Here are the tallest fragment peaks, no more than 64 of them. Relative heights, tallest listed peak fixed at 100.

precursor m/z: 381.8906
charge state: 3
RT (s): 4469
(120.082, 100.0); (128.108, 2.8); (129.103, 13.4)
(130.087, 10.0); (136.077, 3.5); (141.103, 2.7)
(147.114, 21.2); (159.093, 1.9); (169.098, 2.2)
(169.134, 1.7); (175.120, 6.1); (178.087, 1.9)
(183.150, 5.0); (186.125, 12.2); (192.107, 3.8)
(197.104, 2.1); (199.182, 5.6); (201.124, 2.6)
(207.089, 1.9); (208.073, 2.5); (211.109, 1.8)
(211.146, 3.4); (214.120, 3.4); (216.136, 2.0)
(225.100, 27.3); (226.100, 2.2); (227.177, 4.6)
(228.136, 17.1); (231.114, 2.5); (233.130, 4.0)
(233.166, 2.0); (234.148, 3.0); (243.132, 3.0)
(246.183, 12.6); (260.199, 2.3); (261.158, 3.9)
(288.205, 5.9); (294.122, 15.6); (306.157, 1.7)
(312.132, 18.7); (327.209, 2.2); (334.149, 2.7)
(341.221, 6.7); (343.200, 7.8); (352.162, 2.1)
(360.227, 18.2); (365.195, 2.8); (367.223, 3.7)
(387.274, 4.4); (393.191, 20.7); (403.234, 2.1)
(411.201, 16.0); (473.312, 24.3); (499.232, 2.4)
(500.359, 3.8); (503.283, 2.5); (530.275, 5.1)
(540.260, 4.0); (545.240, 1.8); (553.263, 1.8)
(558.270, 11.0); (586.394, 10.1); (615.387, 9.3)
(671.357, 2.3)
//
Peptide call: SHSVFLINVK - 0.99
Chemical formula: C53H86N14O14
Bond coverage: 8 of 9
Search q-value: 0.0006
From protein: Kinesin-like protein (100144600, A1E129)
Position in protein: 211-220
Species: Bombyx mori
Residues whose order the peaks leave open: S1-H2
Fragment matches:
  147.11 y1 +K
  246.18 y2 +V
  360.23 y3 +N
  473.31 y4 +I
  586.39 y5 +L
  225.10 b2 +SH
  312.13 b3 +S
  411.20 b4 +V
  558.27 b5 +F
  671.36 b6 +L
  129.10 y1-H2O
  130.09 y1-NH3
  343.20 y3-NH3
  207.09 b2-H2O
  294.12 b3-H2O
  393.19 b4-H2O
  540.26 b5-H2O
  197.10 a2
  530.28 a5
  186.13 int. NV-CO
  199.18 int. LI-CO
  214.12 int. NV
  227.18 int. LI
  228.14 int. IN
  341.22 int. LIN
  120.08 imm F

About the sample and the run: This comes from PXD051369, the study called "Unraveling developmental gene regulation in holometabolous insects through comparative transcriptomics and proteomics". The sample analysed here came from Bombyx mori. Experimental condition: material: whole animal; time: egg, freshly laid (white); stage: egg. The digestion used trypsin. Fragmentation by HCD; spectra measured on Orbitrap Exploris 480.